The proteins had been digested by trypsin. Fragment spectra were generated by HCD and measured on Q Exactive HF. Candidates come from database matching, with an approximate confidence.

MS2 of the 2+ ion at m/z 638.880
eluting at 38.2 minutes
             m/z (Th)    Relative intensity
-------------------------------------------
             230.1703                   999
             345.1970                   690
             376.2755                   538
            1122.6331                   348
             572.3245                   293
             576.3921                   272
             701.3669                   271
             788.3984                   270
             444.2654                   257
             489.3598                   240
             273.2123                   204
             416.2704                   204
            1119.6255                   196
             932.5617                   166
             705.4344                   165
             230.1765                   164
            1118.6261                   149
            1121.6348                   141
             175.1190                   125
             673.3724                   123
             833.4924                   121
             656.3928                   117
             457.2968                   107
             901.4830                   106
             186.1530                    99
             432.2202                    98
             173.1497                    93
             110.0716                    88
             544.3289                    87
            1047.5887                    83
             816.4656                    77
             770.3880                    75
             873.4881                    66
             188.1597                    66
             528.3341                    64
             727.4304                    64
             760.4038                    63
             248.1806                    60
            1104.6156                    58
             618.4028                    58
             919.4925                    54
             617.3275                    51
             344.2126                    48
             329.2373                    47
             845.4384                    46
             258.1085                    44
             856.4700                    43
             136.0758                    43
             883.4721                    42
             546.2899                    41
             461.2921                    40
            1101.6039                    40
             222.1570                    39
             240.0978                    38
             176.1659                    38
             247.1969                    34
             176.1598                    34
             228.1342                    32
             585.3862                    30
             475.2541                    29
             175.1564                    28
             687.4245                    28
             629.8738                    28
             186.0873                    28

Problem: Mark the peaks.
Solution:
376.2755 → y1 +K[TMT6plex]
489.3598 → y2 +L
576.3921 → y3 +S
705.4344 → y4 +E
833.4924 → y5 +Q
932.5617 → y6 +V
345.1970 → b1 +[TMT6plex]-D
444.2654 → b2 +V
572.3245 → b3 +Q
701.3669 → b4 +E
788.3984 → b5 +S
901.4830 → b6 +L
687.4245 → y4-H2O
344.2126 → y4-H2O²⁺
816.4656 → y5-NH3
770.3880 → b5-H2O
883.4721 → b6-H2O
416.2704 → a2
544.3289 → a3
673.3724 → a4
760.4038 → a5
873.4881 → a6
629.8738 → p-H2O²⁺
228.1342 → internal VQ
240.0978 → internal QE-H2O
258.1085 → internal QE
230.1703 → cleaved tag

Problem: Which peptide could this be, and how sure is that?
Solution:
#1 [TMT6plex]-DVQESLK[TMT6plex] (almost certain, 99%)
Looks chimeric with: [TMT6plex]-NMAALDAADR (2+), giving y1 175.1190, y4 432.2202, b2 475.2541, b3 546.2899, b4 617.3275, b6 845.4384